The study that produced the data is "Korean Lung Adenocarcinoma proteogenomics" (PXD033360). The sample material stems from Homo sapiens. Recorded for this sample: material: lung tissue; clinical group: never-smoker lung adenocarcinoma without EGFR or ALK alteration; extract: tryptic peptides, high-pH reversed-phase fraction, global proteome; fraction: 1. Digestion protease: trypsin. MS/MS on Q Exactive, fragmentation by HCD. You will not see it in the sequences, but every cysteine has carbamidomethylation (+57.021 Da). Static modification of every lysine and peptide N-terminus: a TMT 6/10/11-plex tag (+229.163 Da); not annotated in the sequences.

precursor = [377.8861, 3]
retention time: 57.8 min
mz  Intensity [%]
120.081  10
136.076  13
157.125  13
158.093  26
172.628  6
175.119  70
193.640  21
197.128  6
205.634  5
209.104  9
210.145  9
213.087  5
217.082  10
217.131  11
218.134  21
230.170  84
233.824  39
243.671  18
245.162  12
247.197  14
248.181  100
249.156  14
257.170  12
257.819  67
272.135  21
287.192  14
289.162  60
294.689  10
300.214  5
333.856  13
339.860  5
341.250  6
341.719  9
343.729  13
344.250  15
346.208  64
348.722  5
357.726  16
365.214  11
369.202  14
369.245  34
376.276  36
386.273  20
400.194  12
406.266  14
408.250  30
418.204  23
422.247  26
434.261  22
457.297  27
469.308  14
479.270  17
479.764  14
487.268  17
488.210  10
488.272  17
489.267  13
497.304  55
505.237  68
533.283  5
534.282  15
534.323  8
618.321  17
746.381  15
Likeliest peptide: RQLSENR [firm]
Mods: only the fixed ones | Calculated monoisotopic mass: 1130.6359 Da | Intensity explained: 41% | Bonds covered: 6 of 6 | From protein: Pericentriolar material 1 protein (PCM1, Q15154) | Residues: 132-138 | Observed mass: 1130.636 Da
Peak annotations: 158.093 is y1-NH3, 175.119 is y1, 193.640 is b1++, 230.170 is intact tag, 249.156 is b2-NH3++, 272.135 is y2-NH3, 289.162 is y2, 348.722 is b4-H2O++, 357.726 is b4++, 386.273 is b1, 400.194 is y3-H2O, 418.204 is y3, 422.247 is b5++, 479.270 is b6++, 488.210 is y4-NH3, 497.304 is b2-NH3, 505.237 is y4, 618.321 is y5, 746.381 is y6